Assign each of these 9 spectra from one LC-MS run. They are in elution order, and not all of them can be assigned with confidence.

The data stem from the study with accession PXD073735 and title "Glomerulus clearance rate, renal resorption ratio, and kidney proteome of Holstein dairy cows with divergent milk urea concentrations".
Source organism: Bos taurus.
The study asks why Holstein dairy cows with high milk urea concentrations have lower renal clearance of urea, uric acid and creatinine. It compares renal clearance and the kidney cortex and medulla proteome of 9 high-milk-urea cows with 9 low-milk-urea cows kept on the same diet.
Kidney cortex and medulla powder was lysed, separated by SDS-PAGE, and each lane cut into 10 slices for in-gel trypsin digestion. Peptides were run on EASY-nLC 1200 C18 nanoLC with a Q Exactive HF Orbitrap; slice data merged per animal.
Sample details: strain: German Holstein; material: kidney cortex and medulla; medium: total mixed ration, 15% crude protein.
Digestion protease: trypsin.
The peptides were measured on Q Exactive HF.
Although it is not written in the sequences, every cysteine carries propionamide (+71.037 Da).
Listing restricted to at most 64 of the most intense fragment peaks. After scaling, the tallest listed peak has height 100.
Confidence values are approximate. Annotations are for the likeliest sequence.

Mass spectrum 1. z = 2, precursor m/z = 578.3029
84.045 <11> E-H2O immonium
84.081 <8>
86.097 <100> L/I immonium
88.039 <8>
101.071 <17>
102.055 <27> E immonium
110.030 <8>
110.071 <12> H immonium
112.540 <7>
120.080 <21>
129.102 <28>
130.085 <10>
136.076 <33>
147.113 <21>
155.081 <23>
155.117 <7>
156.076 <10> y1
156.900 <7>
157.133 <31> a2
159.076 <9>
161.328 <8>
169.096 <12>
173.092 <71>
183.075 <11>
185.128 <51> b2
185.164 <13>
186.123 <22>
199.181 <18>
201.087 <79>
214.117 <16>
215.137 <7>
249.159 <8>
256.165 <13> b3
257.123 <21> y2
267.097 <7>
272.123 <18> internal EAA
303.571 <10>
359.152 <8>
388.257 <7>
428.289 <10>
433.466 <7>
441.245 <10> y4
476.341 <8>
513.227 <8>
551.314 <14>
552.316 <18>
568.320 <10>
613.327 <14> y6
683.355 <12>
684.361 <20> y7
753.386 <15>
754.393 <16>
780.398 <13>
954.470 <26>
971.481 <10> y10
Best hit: LAASEAATAITH (confident, 99%)
PTMs: none
Bond coverage: 7 of 11
Source protein: Short-chain specific acyl-CoA dehydrogenase, mitochondrial (ACADS, Q3ZBF6)
Protein positions: 350-361
Neutral mass: 1154.591 Da
Cleavage: one end was not made by the enzyme
Order taken from the database: L1-A2, S4-E5, A7-T8, A9-I10

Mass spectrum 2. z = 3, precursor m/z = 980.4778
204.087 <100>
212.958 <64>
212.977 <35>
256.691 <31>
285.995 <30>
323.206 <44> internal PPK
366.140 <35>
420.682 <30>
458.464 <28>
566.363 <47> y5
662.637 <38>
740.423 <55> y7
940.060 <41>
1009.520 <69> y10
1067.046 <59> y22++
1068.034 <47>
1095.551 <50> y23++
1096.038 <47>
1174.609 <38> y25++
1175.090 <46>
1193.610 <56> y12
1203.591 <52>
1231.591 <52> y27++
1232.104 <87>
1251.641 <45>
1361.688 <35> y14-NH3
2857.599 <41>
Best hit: AESSTGGGTGPSSAGILEQGPSPGDSSPPKPK at M+2 (fairly confident, 90%)
PTMs: none
Bond coverage: 8 of 31
Source protein: Rho GTPase-activating protein 17 (ARHGAP17, F1N458)
Protein positions: 550-581
Neutral mass: 2938.412 Da (M+2 peak)
Order taken from the database: A1-T5, G8-T9, P11-G20, P21-S22, P23-D25, P28-K32

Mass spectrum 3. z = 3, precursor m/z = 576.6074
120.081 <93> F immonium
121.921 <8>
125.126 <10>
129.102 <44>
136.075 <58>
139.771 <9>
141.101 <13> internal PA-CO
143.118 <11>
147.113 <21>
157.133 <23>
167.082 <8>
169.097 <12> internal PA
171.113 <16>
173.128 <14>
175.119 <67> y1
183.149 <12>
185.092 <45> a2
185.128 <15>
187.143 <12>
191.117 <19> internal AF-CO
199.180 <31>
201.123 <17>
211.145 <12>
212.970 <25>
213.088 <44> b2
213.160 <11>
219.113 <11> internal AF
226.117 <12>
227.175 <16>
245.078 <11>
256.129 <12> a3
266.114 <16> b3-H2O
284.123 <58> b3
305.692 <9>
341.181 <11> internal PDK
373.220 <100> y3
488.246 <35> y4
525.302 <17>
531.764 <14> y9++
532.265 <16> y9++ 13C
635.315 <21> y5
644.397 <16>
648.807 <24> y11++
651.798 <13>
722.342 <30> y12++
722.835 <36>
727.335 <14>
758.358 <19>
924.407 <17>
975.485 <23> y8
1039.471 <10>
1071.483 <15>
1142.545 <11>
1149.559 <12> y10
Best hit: DPAFFSSPDKFDPTR at M+1 (confident, 99%)
PTMs: none
Bond coverage: 10 of 14
Source protein: Cholesterol side-chain cleavage enzyme, mitochondrial (CYP11A1, P00189)
Protein positions: 424-438
Neutral mass: 1726.800 Da (M+1 peak)
Order taken from the database: D1-P2, P8-K10, P13-T14

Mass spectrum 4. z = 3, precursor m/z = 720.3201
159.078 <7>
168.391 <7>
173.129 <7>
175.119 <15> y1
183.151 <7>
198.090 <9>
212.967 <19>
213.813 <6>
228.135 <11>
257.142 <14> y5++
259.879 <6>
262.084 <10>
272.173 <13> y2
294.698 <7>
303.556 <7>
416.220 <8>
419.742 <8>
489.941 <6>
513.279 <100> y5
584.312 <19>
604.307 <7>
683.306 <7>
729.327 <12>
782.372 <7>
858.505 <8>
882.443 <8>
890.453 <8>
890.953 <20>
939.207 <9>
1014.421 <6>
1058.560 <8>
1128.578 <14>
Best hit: TPSGSEASSNPSEPTDTPGSPR at M+1 (tentative, 45%); or TPSGSEASSN[+0.9840]PSEPTDTPGSPR (doubtful, 15%)
Neutral mass: 2157.938 Da (M+1 peak)

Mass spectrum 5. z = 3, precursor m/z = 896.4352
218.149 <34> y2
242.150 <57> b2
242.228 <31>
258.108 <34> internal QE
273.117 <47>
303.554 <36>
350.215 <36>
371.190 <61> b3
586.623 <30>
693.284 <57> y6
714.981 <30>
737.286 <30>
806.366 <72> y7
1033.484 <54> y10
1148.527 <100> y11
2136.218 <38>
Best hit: IQELGVGVQEEEVQDGGLIDNMDAK at M+1 (fairly confident, 90%)
PTMs: none
Bond coverage: 7 of 24
Source protein: Two pore channel 3 (TPC3, C4IXV8)
Protein positions: 675-699
Neutral mass: 2686.284 Da (M+1 peak)
Order taken from the database: I1-Q2, L4-Q14, G16-L18, D20-D23, A24-K25

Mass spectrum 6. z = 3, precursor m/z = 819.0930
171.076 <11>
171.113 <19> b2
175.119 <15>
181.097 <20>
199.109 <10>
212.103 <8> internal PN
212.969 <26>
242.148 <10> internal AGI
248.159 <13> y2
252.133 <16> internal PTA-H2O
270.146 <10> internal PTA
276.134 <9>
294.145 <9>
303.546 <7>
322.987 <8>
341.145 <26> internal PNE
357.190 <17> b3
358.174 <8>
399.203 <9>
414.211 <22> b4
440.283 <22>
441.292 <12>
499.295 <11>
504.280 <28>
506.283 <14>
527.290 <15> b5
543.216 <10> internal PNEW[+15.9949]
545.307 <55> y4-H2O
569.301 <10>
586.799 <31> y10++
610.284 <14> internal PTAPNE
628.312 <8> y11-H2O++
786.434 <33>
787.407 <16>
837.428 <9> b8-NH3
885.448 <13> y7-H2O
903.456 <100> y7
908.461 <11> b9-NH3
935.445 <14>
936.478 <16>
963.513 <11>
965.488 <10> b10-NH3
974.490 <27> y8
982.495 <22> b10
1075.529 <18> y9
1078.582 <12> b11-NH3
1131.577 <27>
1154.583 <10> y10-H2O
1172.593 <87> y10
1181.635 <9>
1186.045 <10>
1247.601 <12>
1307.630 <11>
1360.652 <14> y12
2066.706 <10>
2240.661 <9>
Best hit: GLWGLVNNAGISTPTAPNEW[+15.9949]LTK (leaning, 65%); or GLWGLVNNAGISTPTAP[+15.9949]NEWLTK (doubtful, 10%)
Neutral mass: 2454.257 Da

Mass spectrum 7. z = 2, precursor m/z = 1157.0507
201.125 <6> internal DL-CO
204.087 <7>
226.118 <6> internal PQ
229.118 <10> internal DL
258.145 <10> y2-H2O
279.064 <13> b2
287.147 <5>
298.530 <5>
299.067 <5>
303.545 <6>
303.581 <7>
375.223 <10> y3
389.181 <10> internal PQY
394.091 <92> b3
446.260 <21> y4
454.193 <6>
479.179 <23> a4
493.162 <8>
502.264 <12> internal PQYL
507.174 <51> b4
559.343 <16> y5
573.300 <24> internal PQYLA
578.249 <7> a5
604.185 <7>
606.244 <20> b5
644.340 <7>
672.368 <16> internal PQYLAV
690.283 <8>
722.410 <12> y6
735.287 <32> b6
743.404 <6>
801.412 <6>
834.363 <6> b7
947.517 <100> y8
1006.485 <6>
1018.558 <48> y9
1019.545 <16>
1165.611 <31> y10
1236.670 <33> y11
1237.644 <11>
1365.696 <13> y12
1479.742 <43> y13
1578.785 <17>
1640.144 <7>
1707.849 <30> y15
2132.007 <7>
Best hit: DM[+31.9898]DLVEVNEAFAPQYLAVEK (fairly confident, 85%)
PTMs: dioxidation on M2
Bond coverage: 15 of 19
Source protein: 3-ketoacyl-CoA thiolase, mitochondrial (ACAA2, Q3T0R7)
Protein positions: 313-332
Neutral mass: 2312.087 Da
Order taken from the database: D1-M2, P13-Q14, V18-K20

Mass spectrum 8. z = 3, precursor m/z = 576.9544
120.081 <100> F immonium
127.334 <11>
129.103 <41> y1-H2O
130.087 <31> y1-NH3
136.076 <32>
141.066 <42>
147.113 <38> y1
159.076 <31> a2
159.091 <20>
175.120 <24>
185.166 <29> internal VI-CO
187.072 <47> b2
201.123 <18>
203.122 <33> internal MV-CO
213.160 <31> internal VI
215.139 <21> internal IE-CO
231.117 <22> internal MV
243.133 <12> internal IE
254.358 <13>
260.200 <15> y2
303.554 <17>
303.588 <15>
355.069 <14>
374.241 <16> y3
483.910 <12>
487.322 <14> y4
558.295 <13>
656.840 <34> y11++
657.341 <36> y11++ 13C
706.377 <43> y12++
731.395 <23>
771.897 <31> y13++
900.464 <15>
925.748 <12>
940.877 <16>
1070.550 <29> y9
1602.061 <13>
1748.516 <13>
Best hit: ADMVIEAVFEDLNLK + a sodium ion in place of a proton (+21.982 Da) (site open) (fairly confident, 90%)
Neutral mass: 1727.841 Da

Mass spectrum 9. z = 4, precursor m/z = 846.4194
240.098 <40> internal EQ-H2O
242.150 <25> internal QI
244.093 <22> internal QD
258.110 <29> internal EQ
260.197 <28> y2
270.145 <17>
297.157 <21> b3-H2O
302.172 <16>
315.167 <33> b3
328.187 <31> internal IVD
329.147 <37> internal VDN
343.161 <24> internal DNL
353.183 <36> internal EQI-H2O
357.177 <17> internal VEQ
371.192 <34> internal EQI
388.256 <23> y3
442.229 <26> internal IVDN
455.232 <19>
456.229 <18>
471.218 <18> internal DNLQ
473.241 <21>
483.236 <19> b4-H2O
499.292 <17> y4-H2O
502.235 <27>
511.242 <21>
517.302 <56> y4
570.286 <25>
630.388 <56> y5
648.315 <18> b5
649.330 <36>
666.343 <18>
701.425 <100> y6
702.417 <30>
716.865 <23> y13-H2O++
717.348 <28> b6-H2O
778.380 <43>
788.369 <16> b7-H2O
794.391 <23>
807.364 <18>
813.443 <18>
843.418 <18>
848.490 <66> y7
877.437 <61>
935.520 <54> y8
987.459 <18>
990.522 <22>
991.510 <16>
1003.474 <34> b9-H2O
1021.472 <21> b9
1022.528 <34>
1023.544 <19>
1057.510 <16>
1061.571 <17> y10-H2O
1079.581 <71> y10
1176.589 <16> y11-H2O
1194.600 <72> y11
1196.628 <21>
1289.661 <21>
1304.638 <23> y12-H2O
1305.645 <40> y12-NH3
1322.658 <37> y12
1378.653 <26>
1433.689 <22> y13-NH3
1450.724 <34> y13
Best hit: INSWFSANTVEQIVDNLQQDGSSFALEQLK at M+1 (fairly confident, 85%)
PTMs: none
Bond coverage: 14 of 29
Source protein: 3-hydroxyisobutyryl-CoA hydrolase, mitochondrial (HIBCH, Q2HJ73)
Protein positions: 268-297
Neutral mass: 3381.648 Da (M+1 peak)
Order taken from the database: I1-S3, W4-F5, S6-T9, V10-L17, G21-S22, L29-K30